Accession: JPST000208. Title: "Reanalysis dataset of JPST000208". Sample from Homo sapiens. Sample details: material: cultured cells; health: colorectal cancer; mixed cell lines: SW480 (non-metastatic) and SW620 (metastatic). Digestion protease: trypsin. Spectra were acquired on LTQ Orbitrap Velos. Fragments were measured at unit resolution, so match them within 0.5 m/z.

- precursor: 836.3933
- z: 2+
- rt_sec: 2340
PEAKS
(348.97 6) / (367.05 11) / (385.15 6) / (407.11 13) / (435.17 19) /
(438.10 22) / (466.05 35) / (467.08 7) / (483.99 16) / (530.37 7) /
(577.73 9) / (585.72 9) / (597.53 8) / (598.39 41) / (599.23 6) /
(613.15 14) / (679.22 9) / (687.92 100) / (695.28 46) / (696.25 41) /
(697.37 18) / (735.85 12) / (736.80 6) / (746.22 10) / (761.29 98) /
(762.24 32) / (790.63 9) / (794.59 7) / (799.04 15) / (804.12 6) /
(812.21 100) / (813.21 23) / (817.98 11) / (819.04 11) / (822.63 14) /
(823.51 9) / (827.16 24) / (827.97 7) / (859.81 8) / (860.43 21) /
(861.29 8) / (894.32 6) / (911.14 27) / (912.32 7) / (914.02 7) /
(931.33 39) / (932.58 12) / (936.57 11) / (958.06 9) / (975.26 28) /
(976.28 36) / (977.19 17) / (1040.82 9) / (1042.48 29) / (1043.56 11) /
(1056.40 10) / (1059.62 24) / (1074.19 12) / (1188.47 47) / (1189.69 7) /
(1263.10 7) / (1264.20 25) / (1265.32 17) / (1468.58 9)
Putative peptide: [Gln->pyro-Glu]-QADSVEQAVYYC[Carbamidomethyl]KK
Estimated probability: 99%
Other contenders: none
Error: +6.6 ppm | Bond coverage: 9 of 13 | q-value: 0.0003 | Protein: Activity-dependent neuroprotector homeobox protein (ADNP, Q9H2P0) | Protein positions: 156-169 | Protein's organism: Homo sapiens | Neutral mass: 1670.772 Da | Stretches of unproven order: Q1-D3, C12-K14
Fragment annotation:
* 435.17 = y3
* 598.39 = y4
* 761.29 = y5
* 860.43 = y6
* 931.33 = y7
* 1059.62 = y8
* 530.37 = y8²⁺
* 1188.47 = y9
* 687.92 = y11²⁺
* 385.15 = b4
* 483.99 = b5
* 613.15 = b6
* 812.21 = b8
* 911.14 = b9
* 1074.19 = b10
* 1042.48 = y8-NH3
* 367.05 = b4-H2O
* 894.32 = b9-NH3
* 1056.40 = b10-H2O
* 466.05 = b5-H2O or y7²⁺
* 827.16 = p-H2O²⁺
* 599.23 = y4 iso1
* 762.24 = y5 iso1
* 813.21 = b8 iso1
* 861.29 = y6 iso1
* 912.32 = b9 iso1
* 1043.56 = y8-NH3 iso1